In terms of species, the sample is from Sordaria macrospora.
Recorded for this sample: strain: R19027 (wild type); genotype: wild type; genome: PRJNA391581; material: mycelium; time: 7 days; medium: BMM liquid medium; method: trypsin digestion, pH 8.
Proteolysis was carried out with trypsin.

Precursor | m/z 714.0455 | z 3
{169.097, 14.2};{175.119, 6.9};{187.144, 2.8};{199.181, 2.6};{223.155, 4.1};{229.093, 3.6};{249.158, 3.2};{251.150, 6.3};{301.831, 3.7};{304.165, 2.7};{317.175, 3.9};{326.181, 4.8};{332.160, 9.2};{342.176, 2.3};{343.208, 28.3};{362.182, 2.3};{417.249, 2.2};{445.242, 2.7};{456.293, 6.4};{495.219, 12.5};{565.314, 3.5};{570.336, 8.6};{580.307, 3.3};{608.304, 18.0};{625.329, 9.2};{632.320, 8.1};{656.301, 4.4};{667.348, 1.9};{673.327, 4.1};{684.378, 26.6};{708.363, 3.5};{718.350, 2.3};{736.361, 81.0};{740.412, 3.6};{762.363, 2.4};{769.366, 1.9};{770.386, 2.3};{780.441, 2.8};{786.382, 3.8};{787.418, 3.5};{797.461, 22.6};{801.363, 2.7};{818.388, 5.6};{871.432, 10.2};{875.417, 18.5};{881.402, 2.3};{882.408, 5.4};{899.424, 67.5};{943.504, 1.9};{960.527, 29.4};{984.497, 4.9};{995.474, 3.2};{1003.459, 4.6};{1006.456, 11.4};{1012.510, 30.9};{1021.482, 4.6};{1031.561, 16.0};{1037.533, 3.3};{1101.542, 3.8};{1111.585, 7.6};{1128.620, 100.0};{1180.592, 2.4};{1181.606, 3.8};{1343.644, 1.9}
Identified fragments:
ion	m/z
y_1 +R	175.119
y_3 +PA	343.208
y_4 +I	456.293
y_5 +N	570.336
y_6 +N	684.378
y_7 +L	797.461
y_8 +Y	960.527
y_9 +A	1031.561
y_10 +P	1128.620
b_2 +HI	251.150
b_4 +ED	495.219
b_5 +L	608.304
b_6 +Q	736.361
b_7 +Y	899.424
b_8 +L	1012.510
b_10 +PA	1180.592
y_3-17	326.181
y_6-17	667.348
y_7-17	780.441
y_8-17	943.504
y_10-17	1111.585
b_3-18	362.182
b_6-18	718.350
b_8-17	995.474
a_2	223.155
a_5	580.307
a_7	871.432
precursor-17^3	708.363
PA internal	169.097
NN internal	229.093
PAY internal	332.160
LNN internal	342.176
YLPA internal	445.242
PAYLNN internal	673.327
Proposed sequence: HIEDLQYLPAYLNNIPAR
Certainty: 0.99
Modified residues: none
Explained intensity: 80%
Bond coverage: 14 of 17
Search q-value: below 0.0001
Protein: ER membrane protein complex subunit 1 (SMACR_01299, A0A8S8ZUR7)
Order taken from the database: H1-I2, E3-D4, P16-A17